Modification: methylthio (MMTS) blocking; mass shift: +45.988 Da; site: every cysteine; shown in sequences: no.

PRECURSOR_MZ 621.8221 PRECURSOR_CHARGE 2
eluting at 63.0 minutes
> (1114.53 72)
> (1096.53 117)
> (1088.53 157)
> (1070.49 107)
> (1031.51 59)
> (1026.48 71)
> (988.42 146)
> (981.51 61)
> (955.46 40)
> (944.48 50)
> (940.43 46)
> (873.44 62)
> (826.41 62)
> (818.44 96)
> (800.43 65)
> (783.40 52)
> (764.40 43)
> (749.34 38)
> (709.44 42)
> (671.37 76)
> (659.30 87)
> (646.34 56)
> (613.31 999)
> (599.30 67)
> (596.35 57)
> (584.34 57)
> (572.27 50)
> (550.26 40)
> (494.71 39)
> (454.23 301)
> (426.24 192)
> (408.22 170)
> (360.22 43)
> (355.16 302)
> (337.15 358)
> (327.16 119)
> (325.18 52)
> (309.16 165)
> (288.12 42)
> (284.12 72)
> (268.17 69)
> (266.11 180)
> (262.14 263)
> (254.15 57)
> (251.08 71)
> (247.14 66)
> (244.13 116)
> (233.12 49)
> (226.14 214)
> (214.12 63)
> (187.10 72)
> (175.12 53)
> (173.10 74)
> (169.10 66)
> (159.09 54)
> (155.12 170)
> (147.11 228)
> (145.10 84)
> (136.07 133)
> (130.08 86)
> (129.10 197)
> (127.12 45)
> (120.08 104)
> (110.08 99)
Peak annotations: 147.11 y1 +K, 262.14 y2 +D, 572.27 y4 +FY, 659.30 y5 +S, 873.44 y7 +TI, 944.48 y8 +A, 1031.51 y9 +S, 1088.53 y10 +G, 155.12 b1 +(+26.02)-K, 584.34 b6, 671.37 b7 +S, 818.44 b8 +F, 981.51 b9 +Y, 1096.53 b10 +D, 244.13 y2-H2O, 454.23 b5-NH3, 800.43 b8-H2O, 613.31 precursor-NH3^2, 120.08 F immonium, 136.07 Y immonium
Peptide matches:
  (+26.02)-KGSATISFYDK - fairly high
Modified residues: an acetaldehyde adduct on the N-terminus
Precursor mass error: +0.4 ppm
Explained intensity: 44%
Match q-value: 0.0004
Protein match: Lipocln_cytosolic_FA-bd_dom domain-containing protein (HPBE_LOCUS2294, A0A183F801)
Position in protein: 15-25
Protein's organism: Heligmosomoides polygyrus
Order taken from the database: T5-I6

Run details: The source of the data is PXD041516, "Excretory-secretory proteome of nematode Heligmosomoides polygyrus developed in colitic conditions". The sample comes from Heligmosomoides polygyrus bakeri. Sample details: material: excretory-secretory products; time: L4 stage (6 days post infection). enzyme=trypsin. Spectra were acquired on LTQ Orbitrap Elite.